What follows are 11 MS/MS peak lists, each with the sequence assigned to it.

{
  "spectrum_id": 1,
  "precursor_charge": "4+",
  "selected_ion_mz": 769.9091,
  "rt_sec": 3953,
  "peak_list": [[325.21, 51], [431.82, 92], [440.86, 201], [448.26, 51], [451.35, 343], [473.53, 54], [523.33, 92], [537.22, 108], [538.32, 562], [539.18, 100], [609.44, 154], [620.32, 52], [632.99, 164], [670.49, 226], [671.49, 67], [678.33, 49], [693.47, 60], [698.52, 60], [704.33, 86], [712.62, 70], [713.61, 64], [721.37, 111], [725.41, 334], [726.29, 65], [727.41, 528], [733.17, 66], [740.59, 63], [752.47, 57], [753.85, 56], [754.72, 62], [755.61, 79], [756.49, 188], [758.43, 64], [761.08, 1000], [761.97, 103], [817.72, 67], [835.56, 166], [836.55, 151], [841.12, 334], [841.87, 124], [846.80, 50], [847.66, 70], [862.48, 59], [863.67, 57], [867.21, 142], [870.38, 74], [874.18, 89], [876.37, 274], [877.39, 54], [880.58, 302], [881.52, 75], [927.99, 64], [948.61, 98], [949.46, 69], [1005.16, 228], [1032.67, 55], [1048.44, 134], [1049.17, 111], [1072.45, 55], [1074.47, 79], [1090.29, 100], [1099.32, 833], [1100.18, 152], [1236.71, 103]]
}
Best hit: [+304.2071]-DTC[+45.9877]YSPK[+304.2071]PSVYLSTPSSASK[+304.2071]
Conf.: almost certain
Error: -0.2 ppm; Explained intensity: 38%; Bond coverage: 9 of 19; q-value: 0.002; From protein: CD2-associated protein (CD2AP, Q9Y5K6); Neutral mass: 3075.607 Da
Peak labels: y6^2+ at 440.86; y1 at 451.35; y2 at 538.32; y2 isotope at 539.18; y3 at 609.44; b7^2+ at 725.41; y6-H2O at 862.48; b10^2+ at 867.21; y6 at 880.58; y6 isotope at 881.52; b11^2+ at 948.61; b12^2+ at 1005.16; b13^2+ at 1048.44; b14-H2O^2+ at 1090.29; b14^2+ at 1099.32

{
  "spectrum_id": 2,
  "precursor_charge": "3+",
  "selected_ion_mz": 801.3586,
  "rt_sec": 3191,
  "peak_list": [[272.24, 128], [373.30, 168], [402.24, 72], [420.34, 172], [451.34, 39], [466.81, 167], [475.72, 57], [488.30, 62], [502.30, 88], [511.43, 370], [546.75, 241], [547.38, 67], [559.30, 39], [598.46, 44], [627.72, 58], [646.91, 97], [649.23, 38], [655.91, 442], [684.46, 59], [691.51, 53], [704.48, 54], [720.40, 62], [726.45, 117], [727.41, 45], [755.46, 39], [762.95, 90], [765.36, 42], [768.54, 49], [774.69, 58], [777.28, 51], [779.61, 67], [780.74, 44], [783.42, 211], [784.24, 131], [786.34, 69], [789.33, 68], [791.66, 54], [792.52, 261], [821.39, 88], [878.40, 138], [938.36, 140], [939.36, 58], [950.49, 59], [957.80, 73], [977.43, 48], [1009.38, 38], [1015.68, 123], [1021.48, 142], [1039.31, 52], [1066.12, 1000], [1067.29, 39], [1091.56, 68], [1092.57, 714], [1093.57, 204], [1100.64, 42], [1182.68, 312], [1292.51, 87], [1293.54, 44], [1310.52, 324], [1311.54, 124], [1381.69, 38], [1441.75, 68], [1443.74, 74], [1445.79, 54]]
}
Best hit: [+304.2071]-SQEATEAAPSC[+45.9877]VGDM[+15.9949]ADTPR
Conf.: almost certain
Error: +0.8 ppm; Explained intensity: 62%; Bond coverage: 12 of 19; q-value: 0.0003; From protein: Septin-9 (SEPTIN9, Q9UHD8); Neutral mass: 2401.054 Da
Peak labels: y2 at 272.24; y3 at 373.30; y4 at 488.30; b2-H2O at 502.30; b7^2+ at 511.43; b8^2+ at 546.75; y5 at 559.30; y12-H2O^2+ at 646.91; b3 at 649.23; y12^2+ at 655.91; y13^2+ at 691.51; b11-H2O^2+ at 704.48; b4 at 720.40; b12^2+ at 762.95; y7 at 821.39; y8 at 878.40; b6 at 950.49; y9 at 977.43; b17^2+ at 1015.68; b7 at 1021.48; b18^2+ at 1066.12; b8 at 1092.57; b8 isotope at 1093.57; y12-H2O at 1292.51; y12 at 1310.52; y12 isotope at 1311.54; y13 at 1381.69

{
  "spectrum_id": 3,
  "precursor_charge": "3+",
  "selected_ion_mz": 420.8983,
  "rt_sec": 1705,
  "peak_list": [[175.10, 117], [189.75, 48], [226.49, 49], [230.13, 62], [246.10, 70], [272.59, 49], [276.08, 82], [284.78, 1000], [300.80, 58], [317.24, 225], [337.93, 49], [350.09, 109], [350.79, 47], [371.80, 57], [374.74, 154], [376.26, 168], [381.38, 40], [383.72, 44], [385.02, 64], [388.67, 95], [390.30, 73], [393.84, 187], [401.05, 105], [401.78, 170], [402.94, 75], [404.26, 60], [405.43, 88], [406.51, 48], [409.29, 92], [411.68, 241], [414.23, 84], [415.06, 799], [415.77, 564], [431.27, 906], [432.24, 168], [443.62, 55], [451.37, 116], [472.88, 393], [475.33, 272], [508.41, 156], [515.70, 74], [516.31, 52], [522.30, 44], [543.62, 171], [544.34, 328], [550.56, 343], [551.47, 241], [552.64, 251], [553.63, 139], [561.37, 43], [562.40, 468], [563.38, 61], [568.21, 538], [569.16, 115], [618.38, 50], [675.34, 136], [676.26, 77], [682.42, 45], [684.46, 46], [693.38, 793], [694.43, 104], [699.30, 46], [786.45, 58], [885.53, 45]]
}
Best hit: [+304.2071]-AVSMHNAAR
Conf.: almost certain
Error: +0.1 ppm; Explained intensity: 66%; Bond coverage: 8 of 8; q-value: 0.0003; From protein: SH3 domain-binding protein 5-like (SH3BP5L, Q7L8J4); Neutral mass: 1259.673 Da
Peak labels: y1 at 175.10; y2 at 246.10; y5^2+ at 284.78; y3 at 317.24; y6^2+ at 350.09; b1 at 376.26; y7^2+ at 393.84; precursor-H2O^3+ at 415.06; b5^2+ at 415.77; y4 at 431.27; y4 isotope at 432.24; b6^2+ at 472.88; b2 at 475.33; b7^2+ at 508.41; b3 at 562.40; b3 isotope at 563.38; y5 at 568.21; y5 isotope at 569.16; b4-H2O at 675.34; b4-H2O isotope at 676.26; b4 at 693.38; b4 isotope at 694.43; y6 at 699.30; y7 at 786.45; y8 at 885.53

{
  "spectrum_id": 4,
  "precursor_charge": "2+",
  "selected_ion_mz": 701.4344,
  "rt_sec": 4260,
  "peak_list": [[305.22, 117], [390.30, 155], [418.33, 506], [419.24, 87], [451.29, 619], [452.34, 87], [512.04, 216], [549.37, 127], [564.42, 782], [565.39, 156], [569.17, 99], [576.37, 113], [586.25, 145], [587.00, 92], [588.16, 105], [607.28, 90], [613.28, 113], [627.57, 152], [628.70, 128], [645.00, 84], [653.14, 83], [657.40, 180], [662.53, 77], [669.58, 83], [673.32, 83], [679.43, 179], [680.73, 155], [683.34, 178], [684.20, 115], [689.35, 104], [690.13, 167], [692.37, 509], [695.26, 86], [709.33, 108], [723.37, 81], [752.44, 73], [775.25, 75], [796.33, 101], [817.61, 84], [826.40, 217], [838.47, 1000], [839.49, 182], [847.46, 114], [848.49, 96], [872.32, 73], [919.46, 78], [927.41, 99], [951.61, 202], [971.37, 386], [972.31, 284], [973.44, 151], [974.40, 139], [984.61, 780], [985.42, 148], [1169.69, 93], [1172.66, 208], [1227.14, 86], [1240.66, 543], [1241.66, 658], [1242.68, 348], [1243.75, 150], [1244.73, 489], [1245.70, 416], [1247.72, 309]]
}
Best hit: [+304.2071]-IGTFDLK[+304.2071]
Conf.: almost certain
Error: +1.3 ppm; Explained intensity: 43%; Bond coverage: 6 of 6; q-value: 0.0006; From protein: Delta(14)-sterol reductase LBR (LBR, Q14739); Neutral mass: 1400.854 Da
Peak labels: a1 at 390.30; b1 at 418.33; b1 isotope at 419.24; y1 at 451.29; y1 isotope at 452.34; y2 at 564.42; y2 isotope at 565.39; b3 at 576.37; y3-NH3 at 662.53; y3 at 679.43; precursor-H2O^2+ at 692.37; b4 at 723.37; y4 at 826.40; b5 at 838.47; b5 isotope at 839.49; y5 at 927.41; b6 at 951.61; y6 at 984.61; y6 isotope at 985.42

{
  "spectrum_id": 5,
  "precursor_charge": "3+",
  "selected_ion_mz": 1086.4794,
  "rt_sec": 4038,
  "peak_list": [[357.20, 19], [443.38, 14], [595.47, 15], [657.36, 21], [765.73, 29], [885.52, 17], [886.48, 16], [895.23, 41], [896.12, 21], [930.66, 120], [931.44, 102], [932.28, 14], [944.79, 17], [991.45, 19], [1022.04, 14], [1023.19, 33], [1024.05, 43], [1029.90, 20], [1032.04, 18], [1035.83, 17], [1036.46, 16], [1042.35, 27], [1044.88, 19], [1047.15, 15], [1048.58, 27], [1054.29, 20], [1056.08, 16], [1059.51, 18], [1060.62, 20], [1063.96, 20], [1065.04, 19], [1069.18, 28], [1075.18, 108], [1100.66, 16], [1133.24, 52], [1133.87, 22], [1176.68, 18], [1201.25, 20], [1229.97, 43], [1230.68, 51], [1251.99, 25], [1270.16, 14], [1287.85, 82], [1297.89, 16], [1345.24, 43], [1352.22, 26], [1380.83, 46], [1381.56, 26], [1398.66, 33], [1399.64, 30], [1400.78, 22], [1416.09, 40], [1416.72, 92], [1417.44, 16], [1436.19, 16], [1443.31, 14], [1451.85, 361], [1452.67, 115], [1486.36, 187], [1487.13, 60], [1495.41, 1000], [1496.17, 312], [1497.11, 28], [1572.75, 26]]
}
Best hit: [+304.2071]-NSHELGPC[+45.9877]PEDGSDAPLEDSTADAAASPGP
Conf.: highly likely
Error: +2.0 ppm; Explained intensity: 5%; Bond coverage: 2 of 29; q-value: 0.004; From protein: Rho guanine nucleotide exchange factor 11 (ARHGEF11, O15085); Neutral mass: 3256.416 Da
Peak labels: b15^2+ at 930.66; b20^2+ at 1201.25; y15 at 1398.66; y15 isotope at 1399.64

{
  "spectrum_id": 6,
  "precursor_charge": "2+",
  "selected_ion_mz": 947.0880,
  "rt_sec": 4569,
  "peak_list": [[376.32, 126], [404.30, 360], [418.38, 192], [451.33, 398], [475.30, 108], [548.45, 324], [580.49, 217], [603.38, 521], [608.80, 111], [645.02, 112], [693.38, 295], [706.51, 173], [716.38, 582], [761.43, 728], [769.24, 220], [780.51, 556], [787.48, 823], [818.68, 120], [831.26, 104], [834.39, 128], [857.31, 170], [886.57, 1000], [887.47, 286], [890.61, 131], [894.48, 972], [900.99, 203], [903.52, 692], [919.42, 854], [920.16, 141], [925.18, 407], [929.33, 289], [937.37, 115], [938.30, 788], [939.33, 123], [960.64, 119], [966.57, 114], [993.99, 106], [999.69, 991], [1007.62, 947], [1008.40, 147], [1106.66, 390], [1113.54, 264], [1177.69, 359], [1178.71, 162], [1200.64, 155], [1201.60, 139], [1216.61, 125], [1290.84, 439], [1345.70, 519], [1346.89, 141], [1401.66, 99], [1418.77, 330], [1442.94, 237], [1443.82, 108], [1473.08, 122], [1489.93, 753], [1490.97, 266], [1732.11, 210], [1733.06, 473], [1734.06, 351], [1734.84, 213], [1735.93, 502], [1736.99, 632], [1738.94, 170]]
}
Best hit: [+304.2071]-VAQLAVINSLEK[+304.2071]
Conf.: almost certain
Error: +1.2 ppm; Explained intensity: 56%; Bond coverage: 10 of 11; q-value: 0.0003; From protein: Neurofibromin (NF1, P21359); Neutral mass: 1892.161 Da
Peak labels: a1 at 376.32; b1 at 404.30; y1 at 451.33; b2 at 475.30; y2 or y8-H2O^2+ at 580.49; b3 at 603.38; y3 at 693.38; b4 at 716.38; y4 at 780.51; b5 at 787.48; b6 at 886.57; b6 isotope at 887.47; y5 at 894.48; precursor-H2O^2+ at 938.30; b7 at 999.69; y6 at 1007.62; y7 at 1106.66; y8 at 1177.69; y8 isotope at 1178.71; b9 at 1200.64; b9 isotope at 1201.60; y9 at 1290.84; y10 at 1418.77; b11 at 1442.94; b11 isotope at 1443.82; y11 at 1489.93; y11 isotope at 1490.97

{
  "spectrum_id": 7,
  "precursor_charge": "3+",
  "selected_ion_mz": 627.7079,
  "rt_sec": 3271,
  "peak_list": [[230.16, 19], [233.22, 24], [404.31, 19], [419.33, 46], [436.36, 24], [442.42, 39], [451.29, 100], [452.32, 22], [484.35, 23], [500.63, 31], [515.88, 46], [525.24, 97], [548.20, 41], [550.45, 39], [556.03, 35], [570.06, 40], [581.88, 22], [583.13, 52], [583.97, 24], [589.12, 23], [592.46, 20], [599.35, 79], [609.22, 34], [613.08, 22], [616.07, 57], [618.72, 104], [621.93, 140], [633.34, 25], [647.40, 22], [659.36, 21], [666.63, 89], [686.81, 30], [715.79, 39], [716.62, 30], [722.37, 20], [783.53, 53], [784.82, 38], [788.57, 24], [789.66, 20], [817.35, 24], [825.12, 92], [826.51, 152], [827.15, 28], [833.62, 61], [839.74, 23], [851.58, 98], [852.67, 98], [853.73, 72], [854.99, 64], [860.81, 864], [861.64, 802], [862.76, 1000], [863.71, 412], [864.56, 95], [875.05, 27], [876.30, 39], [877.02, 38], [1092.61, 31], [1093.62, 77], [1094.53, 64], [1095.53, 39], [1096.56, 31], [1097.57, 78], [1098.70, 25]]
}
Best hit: [+304.2071]-NMTAEFK[+304.2071]K[+304.2071]
Conf.: highly likely
Error: +0.4 ppm; Explained intensity: 11%; Bond coverage: 6 of 7; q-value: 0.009; From protein: Ribosomal RNA processing protein 1 homolog B (RRP1B, Q14684); Neutral mass: 1880.102 Da
Peak labels: b1 at 419.33; y1 at 451.29; y1 isotope at 452.32; b2 at 550.45; y5^2+ at 616.07; precursor-H2O^3+ at 621.93; b3-H2O at 633.34; y6^2+ at 666.63; b4 at 722.37; b5 at 851.58

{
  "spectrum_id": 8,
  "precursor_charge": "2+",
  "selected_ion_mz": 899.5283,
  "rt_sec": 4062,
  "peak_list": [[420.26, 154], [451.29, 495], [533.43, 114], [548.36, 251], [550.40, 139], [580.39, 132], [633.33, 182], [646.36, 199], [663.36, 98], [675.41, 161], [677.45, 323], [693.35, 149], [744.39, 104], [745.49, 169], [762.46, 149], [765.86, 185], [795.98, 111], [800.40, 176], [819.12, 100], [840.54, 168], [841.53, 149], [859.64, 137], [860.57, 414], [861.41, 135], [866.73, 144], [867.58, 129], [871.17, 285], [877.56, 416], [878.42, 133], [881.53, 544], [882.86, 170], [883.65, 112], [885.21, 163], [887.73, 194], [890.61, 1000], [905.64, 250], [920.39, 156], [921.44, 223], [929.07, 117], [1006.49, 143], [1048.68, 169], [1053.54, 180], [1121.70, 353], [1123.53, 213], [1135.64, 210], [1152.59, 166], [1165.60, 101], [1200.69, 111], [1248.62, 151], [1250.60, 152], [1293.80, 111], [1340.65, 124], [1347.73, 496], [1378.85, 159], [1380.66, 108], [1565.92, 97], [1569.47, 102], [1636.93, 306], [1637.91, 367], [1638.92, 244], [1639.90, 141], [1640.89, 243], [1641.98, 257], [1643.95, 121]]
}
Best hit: [+304.2071]-SLGLSDEEIVK[+304.2071]
Conf.: almost certain
Error: +2.2 ppm; Explained intensity: 34%; Bond coverage: 8 of 10; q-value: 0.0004; From protein: Leucine--tRNA ligase, cytoplasmic (LARS1, Q9P2J5); Neutral mass: 1797.042 Da
Peak labels: y1 at 451.29; y2-NH3 at 533.43; y2 at 550.40; y3-NH3 at 646.36; y3 at 663.36; b4 at 675.41; b5-H2O at 744.39; b5 at 762.46; b6 at 877.56; b6 isotope at 878.42; precursor-H2O^2+ at 890.61; y5 at 921.44; b7 at 1006.49; y7 at 1123.53; b8 at 1135.64; b9 at 1248.62; y9 at 1293.80; b10 at 1347.73

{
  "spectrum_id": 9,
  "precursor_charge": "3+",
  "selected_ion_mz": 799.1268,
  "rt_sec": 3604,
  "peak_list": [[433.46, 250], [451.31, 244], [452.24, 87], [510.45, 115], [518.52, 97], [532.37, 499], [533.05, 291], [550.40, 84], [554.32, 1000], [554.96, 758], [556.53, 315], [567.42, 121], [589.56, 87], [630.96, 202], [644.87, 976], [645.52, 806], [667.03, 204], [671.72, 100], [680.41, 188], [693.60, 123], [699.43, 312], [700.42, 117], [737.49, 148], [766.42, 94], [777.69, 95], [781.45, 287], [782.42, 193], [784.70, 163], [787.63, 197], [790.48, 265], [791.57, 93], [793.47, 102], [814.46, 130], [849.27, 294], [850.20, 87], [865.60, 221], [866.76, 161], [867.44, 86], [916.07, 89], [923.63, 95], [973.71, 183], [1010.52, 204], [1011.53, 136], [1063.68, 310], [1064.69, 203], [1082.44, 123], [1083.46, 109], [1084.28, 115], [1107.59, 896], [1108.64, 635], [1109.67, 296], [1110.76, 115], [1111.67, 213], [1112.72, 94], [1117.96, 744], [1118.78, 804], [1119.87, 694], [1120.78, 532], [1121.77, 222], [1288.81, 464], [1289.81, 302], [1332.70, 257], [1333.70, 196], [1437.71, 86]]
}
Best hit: [+304.2071]-K[+304.2071]QPTPQPPVDC[+45.9877]VK[+304.2071]
Conf.: almost certain
Error: +0.0 ppm; Explained intensity: 48%; Bond coverage: 9 of 12; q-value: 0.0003; From protein: Loricrin (LORICRIN, P23490); Neutral mass: 2394.359 Da
Peak labels: b2^2+ at 433.46; y1 at 451.31; y1 isotope at 452.24; y2-H2O or b4^2+ at 532.37; y2 at 550.40; y7^2+ at 554.32; b6^2+ at 644.87; y9^2+ at 667.03; b7^2+ at 693.60; y3 at 699.43; y3 isotope at 700.42; b1 at 737.49; precursor-H2O^3+ at 793.47; y4 at 814.46; b10^2+ at 849.27; b2 at 865.60; b11^2+ at 923.63; y6 at 1010.52; y6 isotope at 1011.53; b4 at 1063.68; b4 isotope at 1064.69; y7 at 1107.59; y7 isotope at 1108.64; b6 at 1288.81; b6 isotope at 1289.81; y9 at 1332.70; y9 isotope at 1333.70

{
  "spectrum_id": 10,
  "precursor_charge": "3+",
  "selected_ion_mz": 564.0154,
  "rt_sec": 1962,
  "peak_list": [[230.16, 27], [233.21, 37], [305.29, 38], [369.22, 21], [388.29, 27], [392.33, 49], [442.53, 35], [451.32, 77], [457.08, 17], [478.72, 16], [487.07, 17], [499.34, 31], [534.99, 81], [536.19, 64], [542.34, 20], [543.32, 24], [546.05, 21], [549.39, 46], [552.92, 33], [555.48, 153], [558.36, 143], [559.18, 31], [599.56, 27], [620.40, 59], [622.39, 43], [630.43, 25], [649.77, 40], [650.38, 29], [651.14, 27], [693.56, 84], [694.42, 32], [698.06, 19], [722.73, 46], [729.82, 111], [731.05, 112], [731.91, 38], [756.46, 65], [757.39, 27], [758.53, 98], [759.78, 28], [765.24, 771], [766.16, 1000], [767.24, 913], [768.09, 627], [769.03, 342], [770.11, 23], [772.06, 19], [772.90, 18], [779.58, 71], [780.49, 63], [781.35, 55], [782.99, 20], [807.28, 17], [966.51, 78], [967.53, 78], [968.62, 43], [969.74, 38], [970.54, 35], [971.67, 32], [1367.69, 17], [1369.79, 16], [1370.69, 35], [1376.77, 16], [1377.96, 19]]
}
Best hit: [+304.2071]-STEANK[+304.2071]K[+304.2071]
Conf.: highly likely
Error: +0.1 ppm; Explained intensity: 10%; Bond coverage: 6 of 6; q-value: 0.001; From protein: Golgin subfamily B member 1 (GOLGB1, Q14789); Neutral mass: 1689.024 Da
Peak labels: b1 at 392.33; y2^2+ at 442.53; y1 at 451.32; y4^2+ at 534.99; precursor-H2O^3+ at 558.36; y5^2+ at 599.56; b6^2+ at 620.40; b3 at 622.39; b4 at 693.56; b4 isotope at 694.42

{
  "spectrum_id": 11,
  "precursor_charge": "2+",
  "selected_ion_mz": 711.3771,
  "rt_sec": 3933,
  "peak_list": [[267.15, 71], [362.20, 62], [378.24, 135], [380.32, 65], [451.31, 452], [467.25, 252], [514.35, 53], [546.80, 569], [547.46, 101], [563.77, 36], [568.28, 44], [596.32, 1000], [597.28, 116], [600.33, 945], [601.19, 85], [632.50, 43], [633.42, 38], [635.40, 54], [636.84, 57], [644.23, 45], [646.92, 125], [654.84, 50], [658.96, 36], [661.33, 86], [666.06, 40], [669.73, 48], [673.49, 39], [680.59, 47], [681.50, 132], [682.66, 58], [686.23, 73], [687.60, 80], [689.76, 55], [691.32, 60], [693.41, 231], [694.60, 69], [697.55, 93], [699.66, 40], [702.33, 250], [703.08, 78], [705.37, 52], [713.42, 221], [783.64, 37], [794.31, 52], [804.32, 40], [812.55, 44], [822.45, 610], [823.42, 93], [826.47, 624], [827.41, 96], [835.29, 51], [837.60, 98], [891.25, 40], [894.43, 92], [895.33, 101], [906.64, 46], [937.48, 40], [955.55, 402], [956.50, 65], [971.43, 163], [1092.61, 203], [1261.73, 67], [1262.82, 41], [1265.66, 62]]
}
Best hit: [+42.0106]-STVHEILC[+45.9877]K[+304.2071]
Conf.: almost certain
Error: +1.2 ppm; Explained intensity: 69%; Bond coverage: 7 of 8; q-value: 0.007; Neutral mass: 1420.740 Da
Peak labels: y1 at 451.31; b4 at 467.25; y6^2+ at 546.80; a5 at 568.28; b5 at 596.32; b5 isotope at 597.28; y2 at 600.33; y2 isotope at 601.19; y8^2+ at 646.92; b6-H2O at 691.32; precursor-H2O^2+ at 702.33; y3 at 713.42; b7 at 822.45; b7 isotope at 823.42; y4 at 826.47; y4 isotope at 827.41; y5-H2O at 937.48; y5 at 955.55; y5 isotope at 956.50; b8 at 971.43; y6 at 1092.61

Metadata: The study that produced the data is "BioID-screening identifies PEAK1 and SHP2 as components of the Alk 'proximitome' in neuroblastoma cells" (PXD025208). Biological source: Homo sapiens. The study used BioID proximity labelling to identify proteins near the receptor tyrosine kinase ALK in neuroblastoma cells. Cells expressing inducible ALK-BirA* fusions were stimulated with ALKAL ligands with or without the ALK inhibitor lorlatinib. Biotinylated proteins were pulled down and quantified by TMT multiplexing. Experimental condition: strain: neuroblastoma cell line expressing inducible ALK-BirA*; material: cells; extract: streptavidin pull-down of biotinylated proteins. The sample was digested using trypsin. Fragmentation: CID; instrument: Orbitrap Fusion Lumos. Expect fragment mass errors of up to 0.5 m/z.